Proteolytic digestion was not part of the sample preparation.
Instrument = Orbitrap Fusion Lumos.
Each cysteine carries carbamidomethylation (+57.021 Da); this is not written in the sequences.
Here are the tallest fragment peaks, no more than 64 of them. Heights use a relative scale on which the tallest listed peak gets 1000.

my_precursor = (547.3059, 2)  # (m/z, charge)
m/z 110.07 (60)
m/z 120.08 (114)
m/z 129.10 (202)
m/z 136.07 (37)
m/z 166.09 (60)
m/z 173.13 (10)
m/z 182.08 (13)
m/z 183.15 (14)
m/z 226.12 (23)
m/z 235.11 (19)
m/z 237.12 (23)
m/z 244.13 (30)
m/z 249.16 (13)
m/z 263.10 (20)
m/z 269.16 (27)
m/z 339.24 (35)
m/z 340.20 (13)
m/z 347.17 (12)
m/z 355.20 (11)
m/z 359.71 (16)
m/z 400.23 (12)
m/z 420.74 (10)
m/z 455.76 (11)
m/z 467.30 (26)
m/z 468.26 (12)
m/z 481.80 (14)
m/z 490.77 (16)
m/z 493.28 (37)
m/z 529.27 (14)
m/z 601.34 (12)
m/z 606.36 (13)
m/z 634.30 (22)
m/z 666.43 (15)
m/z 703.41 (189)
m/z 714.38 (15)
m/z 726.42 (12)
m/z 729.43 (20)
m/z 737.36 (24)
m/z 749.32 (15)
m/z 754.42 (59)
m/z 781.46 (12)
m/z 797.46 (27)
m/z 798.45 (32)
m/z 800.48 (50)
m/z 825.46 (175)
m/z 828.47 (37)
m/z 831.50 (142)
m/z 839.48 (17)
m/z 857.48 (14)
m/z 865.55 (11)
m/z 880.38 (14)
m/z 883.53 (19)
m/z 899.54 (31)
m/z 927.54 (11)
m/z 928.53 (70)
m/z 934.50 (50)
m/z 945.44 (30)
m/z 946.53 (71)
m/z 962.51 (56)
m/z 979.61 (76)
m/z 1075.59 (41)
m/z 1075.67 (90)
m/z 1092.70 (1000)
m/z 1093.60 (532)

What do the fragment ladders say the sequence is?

For the precursor at m/z 547.3059 in charge state 2+, the neutral mass is 1092.597 Da.

We read the y series from the C-terminus, starting from water plus a proton (19.018):
y1 166.09: +147.07 = F
y2 237.12: +71.03 = A
y4 493.28: +256.16 = a mass that would fit K + Q
y5 606.36: +113.08 = L/I
y6 703.41: +97.05 = P
y7 831.50: +128.09 = K
y8 946.53: +115.03 = D
Interval from the last y ion to the full peptide (MH+): 147.07 = F

The b ions, taken from the N-terminus, build up from a proton (1.007):
b2 263.10: +262.09 = a mass that would fit D + F, or M + M
b(n) 601.34: +338.24 = a gap, not read here
b(n) 729.43: +128.09 = K
b(n) 857.48: +128.05 = Q
b(n) 928.53: +71.05 = A
From the last b ion up to MH+ less water: 147.06 = F

FDKPIKQAF is the matched peptide, and its calculated mass is 1092.597 Da. The steps do not tell L from I, so the letters chosen there are not shown by the ladders.

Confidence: 0.99
Peak identities: 166.09 y1; 237.12 y2; 493.28 y4; 606.36 y5; 703.41 y6; 831.50 y7; 946.53 y8; 263.10 b2; 601.34 b5; 729.43 b6; 857.48 b7; 928.53 b8; 347.17 y3-H2O; 839.48 b7-H2O; 455.76 b8-H2O(2+); 235.11 a2; 1093.60 precursor; 339.24 int(KPI); 467.30 int(PIKQ); 120.08 F immonium